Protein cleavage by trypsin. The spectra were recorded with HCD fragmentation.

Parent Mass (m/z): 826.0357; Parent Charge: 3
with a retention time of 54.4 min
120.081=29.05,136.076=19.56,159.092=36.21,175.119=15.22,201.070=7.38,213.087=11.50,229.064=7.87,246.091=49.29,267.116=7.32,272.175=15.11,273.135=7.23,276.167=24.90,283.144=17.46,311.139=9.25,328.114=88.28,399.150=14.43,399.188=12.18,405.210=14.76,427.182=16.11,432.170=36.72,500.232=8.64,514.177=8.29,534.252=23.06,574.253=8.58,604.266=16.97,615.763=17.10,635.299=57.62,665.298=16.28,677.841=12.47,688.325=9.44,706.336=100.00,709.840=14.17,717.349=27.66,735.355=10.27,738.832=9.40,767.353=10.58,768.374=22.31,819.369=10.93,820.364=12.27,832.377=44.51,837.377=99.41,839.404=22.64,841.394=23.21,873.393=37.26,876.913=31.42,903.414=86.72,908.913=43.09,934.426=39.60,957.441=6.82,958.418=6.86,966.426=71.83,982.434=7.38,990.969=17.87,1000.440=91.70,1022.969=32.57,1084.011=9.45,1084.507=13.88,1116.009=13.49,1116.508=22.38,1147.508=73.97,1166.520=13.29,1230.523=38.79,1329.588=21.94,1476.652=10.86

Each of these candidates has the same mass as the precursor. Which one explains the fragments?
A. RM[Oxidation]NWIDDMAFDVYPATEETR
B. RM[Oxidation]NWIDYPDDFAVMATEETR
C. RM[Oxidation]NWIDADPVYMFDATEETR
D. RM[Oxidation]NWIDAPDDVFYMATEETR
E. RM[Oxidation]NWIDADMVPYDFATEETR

Answer: D

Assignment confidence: confident
Assigned peaks: immonium F 120.081 | immonium Y 136.076 | immonium W 159.092 | y1 175.119 | int PD 213.087 | y2 276.167 | int FY-28 283.144 | int FY 311.139 | int PDD 328.114 | int DAPD 399.150 | y3 405.210 | int PDDV 427.182 | y4 534.252 | y9^2+ 574.253 | b4 604.266 | b10^2+ 615.763 | y5 635.299 | b11^2+ 665.298 | y6-18 688.325 | y6 706.336 | b5 717.349 | b12^2+ 738.832 | b6-64 768.374 | y7-18 819.369 | b13^2+ 820.364 | b6 832.377 | y7 837.377 | b7 903.414 | y8-18 982.434 | y8 1000.440 | y9 1147.508 | b10-64 1166.520 | b10 1230.523 | b11 1329.588 | b12 1476.652